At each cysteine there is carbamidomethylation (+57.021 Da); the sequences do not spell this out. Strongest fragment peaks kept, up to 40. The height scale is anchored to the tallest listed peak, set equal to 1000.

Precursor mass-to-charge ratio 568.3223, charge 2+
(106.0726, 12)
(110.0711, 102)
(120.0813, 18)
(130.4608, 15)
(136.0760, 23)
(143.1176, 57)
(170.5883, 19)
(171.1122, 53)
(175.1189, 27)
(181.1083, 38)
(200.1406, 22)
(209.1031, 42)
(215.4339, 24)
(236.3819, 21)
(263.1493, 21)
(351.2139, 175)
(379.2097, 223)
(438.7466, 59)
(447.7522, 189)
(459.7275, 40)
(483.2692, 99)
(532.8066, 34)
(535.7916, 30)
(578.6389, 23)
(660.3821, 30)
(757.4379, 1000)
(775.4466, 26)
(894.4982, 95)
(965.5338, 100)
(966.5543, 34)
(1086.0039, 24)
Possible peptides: {"AVAHPSIVWR": "99%"}
Modified residues: none | Chemical formula: C53H82N16O12 | Theoretical neutral mass: 1134.6298 Da | Precursor mass error: +0.2 ppm | Share of listed intensity explained: 88% | Bond coverage: 7 of 9 | Precursor neutral mass: 1134.630 Da
Peak assignments: imm(H) (110.0711) | a2 (143.1176) | b2 (171.1122) | y1 (175.1189) | AH-CO internal (181.1083) | AH internal (209.1031) | a4 (351.2139) | b4 (379.2097) | y7-H2O++ (438.7466) | y7++ (447.7522) | y8++ (483.2692) | y9++ (532.8066) | y5 (660.3821) | y6 (757.4379) | b8 (775.4466) | y7 (894.4982) | y8 (965.5338)

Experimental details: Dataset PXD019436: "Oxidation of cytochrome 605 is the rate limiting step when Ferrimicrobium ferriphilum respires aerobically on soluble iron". Material from Ferrimicrobium acidiphilum DSM 19497 was analysed. Sample details: strain: DSM 19497; material: cells. Proteolysis: trypsin. Mass spectrometer Orbitrap Fusion, fragmentation HCD.